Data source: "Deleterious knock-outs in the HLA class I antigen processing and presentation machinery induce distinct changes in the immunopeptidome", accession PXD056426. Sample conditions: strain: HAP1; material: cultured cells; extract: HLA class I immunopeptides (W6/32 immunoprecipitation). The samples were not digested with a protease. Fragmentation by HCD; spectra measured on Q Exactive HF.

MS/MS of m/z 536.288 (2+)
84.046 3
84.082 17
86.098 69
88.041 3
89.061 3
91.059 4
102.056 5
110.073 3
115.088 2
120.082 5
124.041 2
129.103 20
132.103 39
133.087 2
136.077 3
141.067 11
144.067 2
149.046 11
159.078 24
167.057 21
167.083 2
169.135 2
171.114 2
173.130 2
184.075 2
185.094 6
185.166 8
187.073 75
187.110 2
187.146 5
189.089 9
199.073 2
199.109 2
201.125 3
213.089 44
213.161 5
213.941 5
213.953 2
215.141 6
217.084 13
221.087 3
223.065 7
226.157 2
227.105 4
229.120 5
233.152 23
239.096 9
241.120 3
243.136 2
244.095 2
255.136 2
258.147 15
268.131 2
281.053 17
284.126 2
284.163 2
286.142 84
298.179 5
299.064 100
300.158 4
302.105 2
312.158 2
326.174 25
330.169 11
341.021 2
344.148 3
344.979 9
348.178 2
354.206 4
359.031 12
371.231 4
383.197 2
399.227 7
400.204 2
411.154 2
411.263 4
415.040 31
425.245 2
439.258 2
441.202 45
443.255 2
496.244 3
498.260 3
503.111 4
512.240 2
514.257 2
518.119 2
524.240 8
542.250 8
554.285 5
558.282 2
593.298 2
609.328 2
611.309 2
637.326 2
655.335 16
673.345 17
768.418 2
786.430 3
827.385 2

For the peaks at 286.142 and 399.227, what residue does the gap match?
The gap is 113.085, which matches leucine or isoleucine (L/I), residue mass 113.084.

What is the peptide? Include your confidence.
GEVLPDIDTL
Assignment confidence: 99%
Lower-ranked matches: none

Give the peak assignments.
- 132.103: y(1)
- 233.152: y(2)
- 348.178: y(3)
- 673.345: y(6)
- 786.430: y(7)
- 187.073: b(2)
- 286.142: b(3)
- 399.227: b(4)
- 611.309: b(6)
- 215.141: y(2)-H2O
- 330.169: y(3)-H2O
- 443.255: y(4)-H2O
- 558.282: y(5)-H2O
- 655.335: y(6)-H2O
- 768.418: y(7)-H2O
- 268.131: b(3)-H2O
- 593.298: b(6)-H2O
- 159.078: a(2)
- 258.147: a(3)
- 371.231: a(4)
- 185.094: internal PD-CO
- 185.166: internal VL-CO
- 189.089: internal DT-CO
- 199.073: internal DT-H2O
- 201.125: internal EV-CO
- 213.089: internal PD
- 213.161: internal VL
- 217.084: internal DT
- 229.120: internal EV
- 326.174: internal LPD
- 344.148: internal DID
- 425.245: internal VLPD
- 439.258: internal EVLP
- 441.202: internal PDID
- 542.250: internal PDIDT
- 84.046: immonium E-H2O
- 86.098: immonium L/I
- 88.041: immonium D
- 102.056: immonium E